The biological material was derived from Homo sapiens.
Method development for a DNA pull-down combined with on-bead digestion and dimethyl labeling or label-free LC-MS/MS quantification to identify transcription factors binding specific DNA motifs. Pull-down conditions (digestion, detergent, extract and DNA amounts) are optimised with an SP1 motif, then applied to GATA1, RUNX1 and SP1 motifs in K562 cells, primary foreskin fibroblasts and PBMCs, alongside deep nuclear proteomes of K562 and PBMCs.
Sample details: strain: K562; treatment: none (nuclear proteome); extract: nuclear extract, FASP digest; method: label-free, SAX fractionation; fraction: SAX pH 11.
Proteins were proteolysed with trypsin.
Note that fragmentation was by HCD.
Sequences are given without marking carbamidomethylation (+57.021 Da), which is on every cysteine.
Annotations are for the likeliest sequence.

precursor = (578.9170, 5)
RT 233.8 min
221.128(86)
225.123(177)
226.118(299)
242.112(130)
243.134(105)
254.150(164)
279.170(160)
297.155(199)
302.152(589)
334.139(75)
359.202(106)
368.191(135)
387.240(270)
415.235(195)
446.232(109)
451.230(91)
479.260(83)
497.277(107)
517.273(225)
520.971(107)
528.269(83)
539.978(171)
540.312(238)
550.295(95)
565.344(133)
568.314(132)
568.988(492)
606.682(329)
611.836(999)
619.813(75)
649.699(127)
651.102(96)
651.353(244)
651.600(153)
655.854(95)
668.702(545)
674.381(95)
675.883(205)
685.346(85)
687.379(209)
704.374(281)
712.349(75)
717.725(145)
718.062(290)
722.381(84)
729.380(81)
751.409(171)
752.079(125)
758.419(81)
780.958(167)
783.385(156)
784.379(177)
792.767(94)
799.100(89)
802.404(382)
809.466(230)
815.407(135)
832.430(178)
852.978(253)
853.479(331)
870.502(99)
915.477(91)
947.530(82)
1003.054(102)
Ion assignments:
| m/z | ion |
|---|---|
| 565.344 | y5 |
| 611.836 | y11^2 |
| 675.883 | y12^2 +K |
| 780.958 | y14^2 +PL |
| 520.971 | y14^3 |
| 809.466 | y15^2 +G |
| 539.978 | y15^3 |
| 852.978 | y16^2 +S |
| 568.988 | y16^3 |
| 606.682 | y17^3 +L |
| 649.699 | y18^3 +E |
| 668.702 | y19^3 +G |
| 717.725 | y20^3 +F |
| 751.409 | y21^3 +T |
| 497.277 | b5 |
| 568.314 | b6 +A |
| 254.150 | b3-H2O |
| 479.260 | b5-H2O |
| 550.295 | b6-H2O |
| 722.381 | b8-H2O |
| 540.312 | a6 |
| 242.112 | int SGP |
| 297.155 | int PQA |
| 334.139 | int FGE |
| 368.191 | int PQAA |
| 718.062 | y20^3 M+1 |
| 853.479 | y16^2 M+1 |
Interpretation: ASLPQAATFGELSGPLKPGSPYRPPVPR (90%)
Formula: C132H208N36O37 | Calculated mass: 2889.5501 Da | Intensity explained: 52% | Protein match: Genetic suppressor element 1 (GSE1, Q14687) | Residues: 691-718 | Order not fixed by the main ion series: A1-Q5, P15-L16, P18-R23, P24-R28